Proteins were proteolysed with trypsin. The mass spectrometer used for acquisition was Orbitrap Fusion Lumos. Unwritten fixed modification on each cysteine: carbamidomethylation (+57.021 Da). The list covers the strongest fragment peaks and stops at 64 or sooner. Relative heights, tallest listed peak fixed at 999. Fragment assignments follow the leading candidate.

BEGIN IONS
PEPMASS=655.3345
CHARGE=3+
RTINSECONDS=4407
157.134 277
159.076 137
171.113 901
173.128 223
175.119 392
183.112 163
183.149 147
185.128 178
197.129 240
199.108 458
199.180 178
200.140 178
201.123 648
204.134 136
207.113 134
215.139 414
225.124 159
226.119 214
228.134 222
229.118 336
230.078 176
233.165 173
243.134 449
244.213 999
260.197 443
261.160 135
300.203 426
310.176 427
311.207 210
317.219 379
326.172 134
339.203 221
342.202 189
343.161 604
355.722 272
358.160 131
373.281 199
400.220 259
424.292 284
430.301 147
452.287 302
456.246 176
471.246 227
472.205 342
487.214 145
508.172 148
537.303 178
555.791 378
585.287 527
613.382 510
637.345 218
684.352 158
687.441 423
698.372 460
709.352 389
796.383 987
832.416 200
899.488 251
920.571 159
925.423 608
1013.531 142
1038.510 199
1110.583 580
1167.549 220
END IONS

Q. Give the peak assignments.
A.
  310.176 y2+
  537.303 y4+
  709.352 y6+
  796.383 y7+
  925.423 y8+
  1038.510 y9+
  1167.549 y10+
  228.134 b2+
  343.161 b3+
  456.246 b4+
  585.287 b5+
  698.372 b6+
  200.140 a2+
  342.202 int(EIV)
  358.160 int(DIE)
  471.246 int(DIEI)
  472.205 int(NDIE)

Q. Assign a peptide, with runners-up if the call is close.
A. INDIEIVELESGDNIYK
Probability: 99%
Other contenders: none found

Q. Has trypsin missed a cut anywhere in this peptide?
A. No missed cleavages.

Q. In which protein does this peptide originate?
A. Uncharacterized protein (EHI_177440, C4LY47), residues 47 to 63.

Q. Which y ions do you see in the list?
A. y2, y4, y6, y7, y8, y9 and y10.

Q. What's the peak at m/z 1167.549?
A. The ion y10+ gives the peak at m/z 1167.549; it corresponds to the last 10 residues (ELESGDNIYK), charge 1+.